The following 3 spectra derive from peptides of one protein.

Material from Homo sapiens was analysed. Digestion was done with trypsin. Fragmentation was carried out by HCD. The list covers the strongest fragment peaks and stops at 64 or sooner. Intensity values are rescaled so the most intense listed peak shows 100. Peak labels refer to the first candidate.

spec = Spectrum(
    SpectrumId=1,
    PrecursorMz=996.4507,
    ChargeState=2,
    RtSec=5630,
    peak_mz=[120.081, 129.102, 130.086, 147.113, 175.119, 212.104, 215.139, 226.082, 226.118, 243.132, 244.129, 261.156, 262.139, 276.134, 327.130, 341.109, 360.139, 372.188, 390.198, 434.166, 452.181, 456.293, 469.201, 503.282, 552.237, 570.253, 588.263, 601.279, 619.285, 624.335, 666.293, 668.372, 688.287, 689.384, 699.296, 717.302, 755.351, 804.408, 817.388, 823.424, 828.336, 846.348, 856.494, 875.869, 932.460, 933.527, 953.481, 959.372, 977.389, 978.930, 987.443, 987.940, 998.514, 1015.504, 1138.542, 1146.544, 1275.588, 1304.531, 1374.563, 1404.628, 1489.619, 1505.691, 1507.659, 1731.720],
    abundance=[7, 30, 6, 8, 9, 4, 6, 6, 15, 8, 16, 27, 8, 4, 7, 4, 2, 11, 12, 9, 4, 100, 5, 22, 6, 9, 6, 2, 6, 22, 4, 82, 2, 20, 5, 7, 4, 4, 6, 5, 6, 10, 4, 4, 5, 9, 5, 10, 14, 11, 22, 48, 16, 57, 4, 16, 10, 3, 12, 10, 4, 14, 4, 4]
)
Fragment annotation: 129.102 y1-H2O; 130.086 y1-NH3; 147.113 y1; 212.104 internal PN; 215.139 internal LE-CO; 226.082 b2-H2O; 243.132 internal LE; 244.129 y2-NH3; 261.156 y2; 327.130 internal PND; 341.109 b3-H2O; 360.139 internal TEE; 372.188 y3-H2O; 390.198 y3; 469.201 b4-H2O; 503.282 y4; 570.253 b5-H2O; 588.263 b5; 689.384 y6; 699.296 b6-H2O; 717.302 b6; 804.408 y7; 817.388 y14++; 828.336 b7-H2O; 846.348 b7; 959.372 b8-H2O; 977.389 b8; 987.443 p-H2O++; 987.940 p-NH3++; 1015.504 y9; 1146.544 y10; 1275.588 y11; 1404.628 y12; 1489.619 b13; 1505.691 y13
Shortlist:
#1 ENDKTEEMPNDSVLENK 99%

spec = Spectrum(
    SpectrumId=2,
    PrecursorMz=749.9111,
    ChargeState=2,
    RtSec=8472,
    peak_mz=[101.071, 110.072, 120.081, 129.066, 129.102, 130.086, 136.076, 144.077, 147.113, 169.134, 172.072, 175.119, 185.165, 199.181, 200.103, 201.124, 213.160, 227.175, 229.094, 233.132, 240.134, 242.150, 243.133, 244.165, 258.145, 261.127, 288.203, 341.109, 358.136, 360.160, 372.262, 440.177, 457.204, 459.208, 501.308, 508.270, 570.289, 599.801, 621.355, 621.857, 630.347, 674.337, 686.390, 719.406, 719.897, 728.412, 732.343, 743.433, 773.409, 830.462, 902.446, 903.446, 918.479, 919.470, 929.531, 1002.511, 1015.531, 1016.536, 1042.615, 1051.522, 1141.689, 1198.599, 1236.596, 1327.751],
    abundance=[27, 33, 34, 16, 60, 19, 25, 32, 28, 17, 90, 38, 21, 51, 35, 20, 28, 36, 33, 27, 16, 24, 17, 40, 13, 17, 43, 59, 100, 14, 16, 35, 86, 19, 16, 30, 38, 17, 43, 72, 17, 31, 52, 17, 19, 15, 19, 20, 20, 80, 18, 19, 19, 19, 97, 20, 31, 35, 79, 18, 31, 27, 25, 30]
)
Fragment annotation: 101.071 Imm-Q; 129.102 y1-H2O; 130.086 y1-NH3; 144.077 a1; 147.113 y1; 172.072 b1; 185.165 internal VI-CO; 201.124 internal SI; 213.160 internal VI; 229.094 b2; 240.134 internal EK-H2O; 243.133 internal IE; 244.165 y2; 258.145 internal EK; 341.109 b3-NH3; 358.136 b3; 372.262 y3; 440.177 b4-NH3; 457.204 b4; 459.208 internal SIEE; 501.308 y4; 570.289 b5; 630.347 y5; 743.433 y6; 830.462 y7; 929.531 y8; 1042.615 y9; 1141.689 y10; 1327.751 y12
Shortlist:
#1 (+43.01)-QGEVIVSIEEKPK 99%

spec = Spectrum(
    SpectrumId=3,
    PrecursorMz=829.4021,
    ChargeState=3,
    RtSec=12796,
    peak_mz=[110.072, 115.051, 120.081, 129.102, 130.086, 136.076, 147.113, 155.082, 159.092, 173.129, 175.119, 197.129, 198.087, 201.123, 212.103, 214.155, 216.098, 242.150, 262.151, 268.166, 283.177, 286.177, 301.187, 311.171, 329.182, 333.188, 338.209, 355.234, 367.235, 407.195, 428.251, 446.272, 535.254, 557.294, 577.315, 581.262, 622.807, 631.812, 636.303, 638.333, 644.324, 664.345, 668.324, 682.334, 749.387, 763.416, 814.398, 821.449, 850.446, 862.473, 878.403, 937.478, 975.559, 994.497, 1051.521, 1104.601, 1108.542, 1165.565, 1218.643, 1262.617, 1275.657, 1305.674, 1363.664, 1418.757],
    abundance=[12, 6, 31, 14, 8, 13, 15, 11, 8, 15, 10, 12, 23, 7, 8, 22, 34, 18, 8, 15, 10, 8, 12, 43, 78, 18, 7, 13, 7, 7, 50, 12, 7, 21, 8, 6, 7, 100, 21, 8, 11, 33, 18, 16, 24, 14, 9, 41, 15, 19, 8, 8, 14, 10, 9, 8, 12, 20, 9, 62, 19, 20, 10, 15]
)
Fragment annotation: 115.051 b1; 120.081 Imm-F; 155.082 internal PG; 175.119 y1; 198.087 b2-H2O; 212.103 internal PGG; 216.098 b2; 262.151 y2; 301.187 a3; 311.171 b3-H2O; 329.182 b3; 333.188 y3; 428.251 b4; 446.272 y4; 557.294 b5; 577.315 y5; 622.807 y14-H2O++; 631.812 y14++; 644.324 b6; 664.345 y6; 682.334 y15++; 763.416 y7; 814.398 b8-H2O; 850.446 y8; 937.478 y9; 994.497 y10; 1051.521 y11; 1108.542 y12; 1165.565 y13; 1262.617 y14; 1363.664 y15
Shortlist:
#1 (+43.01)-ATLVESSTSGFTPGGGGSSVSMIASR 99%

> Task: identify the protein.
Nuclear autoantigenic sperm protein (NASP, P49321).

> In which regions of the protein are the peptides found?
QGEVIVSIEEKPK (263-275), ENDKTEEMPNDSVLENK (486-502), ATLVESSTSGFTPGGGGSSVSMIASR (672-697).

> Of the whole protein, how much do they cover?
7%, that is 56 of 788 residues.